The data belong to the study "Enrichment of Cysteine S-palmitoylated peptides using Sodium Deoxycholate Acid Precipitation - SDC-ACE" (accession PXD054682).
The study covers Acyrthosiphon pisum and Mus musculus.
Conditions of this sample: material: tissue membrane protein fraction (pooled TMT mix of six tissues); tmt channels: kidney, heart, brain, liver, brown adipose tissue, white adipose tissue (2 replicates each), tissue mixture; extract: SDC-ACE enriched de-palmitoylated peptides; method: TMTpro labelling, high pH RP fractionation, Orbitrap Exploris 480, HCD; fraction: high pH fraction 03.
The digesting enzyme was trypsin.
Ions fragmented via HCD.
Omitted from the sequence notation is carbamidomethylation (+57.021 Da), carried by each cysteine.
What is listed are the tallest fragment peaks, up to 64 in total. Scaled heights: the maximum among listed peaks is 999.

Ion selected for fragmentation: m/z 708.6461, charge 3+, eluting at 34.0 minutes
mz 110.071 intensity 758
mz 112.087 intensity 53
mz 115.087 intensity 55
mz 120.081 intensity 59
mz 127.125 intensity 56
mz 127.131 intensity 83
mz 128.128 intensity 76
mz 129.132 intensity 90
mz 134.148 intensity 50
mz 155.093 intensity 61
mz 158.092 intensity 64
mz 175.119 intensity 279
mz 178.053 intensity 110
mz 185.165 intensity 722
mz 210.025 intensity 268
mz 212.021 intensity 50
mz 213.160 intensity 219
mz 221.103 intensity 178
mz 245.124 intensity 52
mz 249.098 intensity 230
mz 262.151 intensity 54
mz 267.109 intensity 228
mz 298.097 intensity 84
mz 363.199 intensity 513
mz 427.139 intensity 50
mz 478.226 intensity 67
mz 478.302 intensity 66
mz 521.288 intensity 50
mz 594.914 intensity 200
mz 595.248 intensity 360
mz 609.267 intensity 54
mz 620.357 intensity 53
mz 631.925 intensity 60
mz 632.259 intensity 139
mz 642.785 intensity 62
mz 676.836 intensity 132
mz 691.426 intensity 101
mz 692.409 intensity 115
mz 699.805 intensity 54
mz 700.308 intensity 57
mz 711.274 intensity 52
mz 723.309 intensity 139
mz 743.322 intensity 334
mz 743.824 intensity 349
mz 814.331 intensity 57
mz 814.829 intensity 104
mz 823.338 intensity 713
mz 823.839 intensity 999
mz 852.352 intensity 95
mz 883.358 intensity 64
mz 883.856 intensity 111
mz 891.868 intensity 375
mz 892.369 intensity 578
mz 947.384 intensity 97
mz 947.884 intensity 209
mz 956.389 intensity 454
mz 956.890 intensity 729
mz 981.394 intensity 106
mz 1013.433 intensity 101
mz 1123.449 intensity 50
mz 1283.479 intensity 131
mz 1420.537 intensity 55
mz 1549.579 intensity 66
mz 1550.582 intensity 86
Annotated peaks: 110.071 [H immonium]; 112.087 [R-NH3 immonium]; 120.081 [F immonium]; 158.092 [y1-NH3]; 175.119 [y1]; 185.165 [a2]; 213.160 [b2]; 245.124 [y2-NH3]; 249.098 [int(EH-H2O)]; 262.151 [y2]; 267.109 [int(EH)]; 298.097 [int(HC)]; 363.199 [y3]; 427.139 [int(EHC)]; 478.226 [y4]; 594.914 [y14^3]; 595.248 [y14^3+i]; 609.267 [y5]; 642.785 [y10^2]; 699.805 [y11^2]; 700.308 [y11^2+i]; 723.309 [y6]; 743.322 [y12^2]; 743.824 [y12^2+i]; 814.331 [y13-H2O^2]; 814.829 [y13-NH3^2]; 823.338 [y13^2]; 823.839 [y13^2+i]; 852.352 [y7]; 883.358 [y14-NH3^2]; 883.856 [y14-NH3^2+i]; 891.868 [y14^2]; 892.369 [y14^2+i]; 947.384 [y15-H2O^2]; 947.884 [y15-NH3^2]; 956.389 [y15^2]; 956.890 [y15^2+i]; 981.394 [y8]
Call: VIEHCSNFREENMDTSR 99%
Modifications: only the fixed ones; Elemental formula: C85H134N28O32S2; Mass error: +0.2 ppm; Bond coverage: 14 of 16; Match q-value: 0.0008; Residues whose order the peaks leave open: V1-I2, F8-R9